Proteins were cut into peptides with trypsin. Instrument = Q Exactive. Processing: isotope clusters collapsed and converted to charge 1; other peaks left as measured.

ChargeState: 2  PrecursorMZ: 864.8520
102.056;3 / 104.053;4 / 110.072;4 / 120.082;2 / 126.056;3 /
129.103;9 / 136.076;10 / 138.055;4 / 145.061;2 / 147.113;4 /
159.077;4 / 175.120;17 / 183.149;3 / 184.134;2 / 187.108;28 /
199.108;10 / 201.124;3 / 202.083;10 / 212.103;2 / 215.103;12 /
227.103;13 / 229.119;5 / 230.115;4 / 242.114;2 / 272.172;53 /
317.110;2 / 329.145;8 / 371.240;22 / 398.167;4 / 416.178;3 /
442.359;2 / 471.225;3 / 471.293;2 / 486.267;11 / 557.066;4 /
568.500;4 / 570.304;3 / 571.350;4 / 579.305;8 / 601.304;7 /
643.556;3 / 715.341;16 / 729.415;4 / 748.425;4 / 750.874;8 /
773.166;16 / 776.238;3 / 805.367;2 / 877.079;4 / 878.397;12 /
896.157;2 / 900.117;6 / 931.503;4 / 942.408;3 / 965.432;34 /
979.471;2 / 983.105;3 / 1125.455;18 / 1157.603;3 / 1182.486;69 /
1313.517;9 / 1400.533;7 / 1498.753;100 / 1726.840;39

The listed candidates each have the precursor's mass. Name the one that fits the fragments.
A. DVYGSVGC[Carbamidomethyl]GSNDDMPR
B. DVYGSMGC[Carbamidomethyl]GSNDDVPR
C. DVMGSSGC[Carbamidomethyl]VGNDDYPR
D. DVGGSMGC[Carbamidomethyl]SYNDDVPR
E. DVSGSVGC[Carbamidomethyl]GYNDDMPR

D fits best. The counts of b and y ions that match are 3 for A, 7 for B, 3 for C, 15 for D and 3 for E.

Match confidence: very high, 99%
Fragment assignments:
- 104.053: immonium M
- 136.076: immonium Y
- 145.061: internal-GS
- 175.120: y1
- 187.108: a2
- 202.083: internal-GGS
- 215.103: b2
- 272.172: y2
- 329.145: b4
- 371.240: y3
- 398.167: b5-H2O
- 416.178: b5
- 486.267: y4
- 601.304: y5
- 715.341: y6
- 878.397: y7
- 965.432: y8
- 1125.455: y9
- 1182.486: y10
- 1313.517: y11
- 1400.533: y12